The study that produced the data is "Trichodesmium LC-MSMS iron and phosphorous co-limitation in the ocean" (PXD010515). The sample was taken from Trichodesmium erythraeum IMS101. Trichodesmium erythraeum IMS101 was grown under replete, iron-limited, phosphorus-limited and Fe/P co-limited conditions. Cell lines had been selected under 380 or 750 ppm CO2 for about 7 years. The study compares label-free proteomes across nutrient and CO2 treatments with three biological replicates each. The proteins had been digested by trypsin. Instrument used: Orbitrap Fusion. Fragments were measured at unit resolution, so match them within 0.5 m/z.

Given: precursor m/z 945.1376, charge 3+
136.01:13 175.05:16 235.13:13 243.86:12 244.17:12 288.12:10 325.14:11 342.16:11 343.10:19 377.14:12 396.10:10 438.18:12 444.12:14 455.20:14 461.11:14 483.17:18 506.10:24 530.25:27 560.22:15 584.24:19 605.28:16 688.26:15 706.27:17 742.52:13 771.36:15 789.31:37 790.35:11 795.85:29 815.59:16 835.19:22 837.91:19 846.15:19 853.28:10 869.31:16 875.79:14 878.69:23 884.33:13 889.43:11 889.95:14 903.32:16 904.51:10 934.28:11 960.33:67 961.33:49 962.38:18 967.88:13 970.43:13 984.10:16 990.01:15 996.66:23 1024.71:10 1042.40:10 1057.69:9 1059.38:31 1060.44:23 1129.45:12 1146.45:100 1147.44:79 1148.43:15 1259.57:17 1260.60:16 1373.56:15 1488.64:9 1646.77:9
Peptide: YVNEVTPSANISANNISVGNGSDELIR (confidence 0.99)
Chemical formula: C119H193N35O45; Error: +0.7 ppm; Matched intensity: 49%; Bonds covered: 14 of 26; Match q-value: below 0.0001; Protein: Histidinol-phosphate aminotransferase (hisC, Q10VS0); Protein positions: 75-101; Residues whose order the peaks leave open: Y1-N3, P7-N14, G21-D23, E24-L25
Assignments:
136.01 13 imm Y
175.05 16 y1+
235.13 13 a2+
243.86 12 ?
244.17 12 ?
288.12 10 y2+
325.14 11 ?
342.16 11 ?
343.10 19 ?
377.14 12 b3+
396.10 10 ?
438.18 12 ?
444.12 14 ?
455.20 14 ?
461.11 14 ?
483.17 18 ?
506.10 24 b4+
530.25 27 y4+
560.22 15 ?
584.24 19 ?
605.28 16 b5+
688.26 15 b6-H2O+
706.27 17 b6+
742.52 13 ?
771.36 15 ?
789.31 37 y7+
790.35 11 y7+ iso1
795.85 29 ?
815.59 16 ?
835.19 22 ?
837.91 19 ?
846.15 19 ?
853.28 10 ?
869.31 16 ?
875.79 14 ?
878.69 23 ?
884.33 13 ?
889.43 11 ?
889.95 14 ?
903.32 16 y8+
904.51 10 y8+ iso1
934.28 11 ?
960.33 67 y9+
961.33 49 ?
962.38 18 ?
967.88 13 ?
970.43 13 ?
984.10 16 ?
990.01 15 ?
996.66 23 ?
1024.71 10 ?
1042.40 10 y10-NH3+ or b21-H2O++
1057.69 9 ?
1059.38 31 y10+
1060.44 23 y10+ iso1
1129.45 12 y11-NH3+
1146.45 100 y11+
1147.44 79 y11+ iso1
1148.43 15 ?
1259.57 17 y12+
1260.60 16 y12+ iso1
1373.56 15 y13+
1488.64 9 ?
1646.77 9 ?